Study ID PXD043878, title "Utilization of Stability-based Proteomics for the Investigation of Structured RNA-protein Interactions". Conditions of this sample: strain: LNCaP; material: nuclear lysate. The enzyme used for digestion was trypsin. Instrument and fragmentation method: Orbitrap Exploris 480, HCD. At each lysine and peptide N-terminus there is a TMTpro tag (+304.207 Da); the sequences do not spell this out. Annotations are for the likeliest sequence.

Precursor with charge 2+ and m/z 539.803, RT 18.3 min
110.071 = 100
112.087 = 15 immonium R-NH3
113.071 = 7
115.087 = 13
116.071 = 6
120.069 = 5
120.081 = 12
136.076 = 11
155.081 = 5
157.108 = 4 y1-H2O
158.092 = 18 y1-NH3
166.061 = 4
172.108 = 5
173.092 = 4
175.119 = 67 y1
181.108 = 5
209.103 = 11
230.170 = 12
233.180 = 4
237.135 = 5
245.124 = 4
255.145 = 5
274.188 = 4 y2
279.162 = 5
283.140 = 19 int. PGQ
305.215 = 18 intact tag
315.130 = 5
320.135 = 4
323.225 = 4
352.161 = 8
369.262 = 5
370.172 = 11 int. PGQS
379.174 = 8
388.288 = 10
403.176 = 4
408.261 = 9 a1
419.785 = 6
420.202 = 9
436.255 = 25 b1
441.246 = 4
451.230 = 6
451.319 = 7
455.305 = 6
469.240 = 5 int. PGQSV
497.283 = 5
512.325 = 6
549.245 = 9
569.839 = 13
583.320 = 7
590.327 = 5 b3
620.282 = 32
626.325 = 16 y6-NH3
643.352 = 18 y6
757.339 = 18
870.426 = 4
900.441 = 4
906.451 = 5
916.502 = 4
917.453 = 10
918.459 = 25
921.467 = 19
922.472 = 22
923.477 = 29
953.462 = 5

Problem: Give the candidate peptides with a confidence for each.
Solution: MPGQSVR
Chance of being right: 98%

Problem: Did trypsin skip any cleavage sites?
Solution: There are none.

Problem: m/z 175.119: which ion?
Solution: For m/z 175.119, the assignment is y1: the last residue (R), charge 1+.

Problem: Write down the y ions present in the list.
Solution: y1, y2 and y6.

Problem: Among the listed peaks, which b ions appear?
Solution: b1 and b3.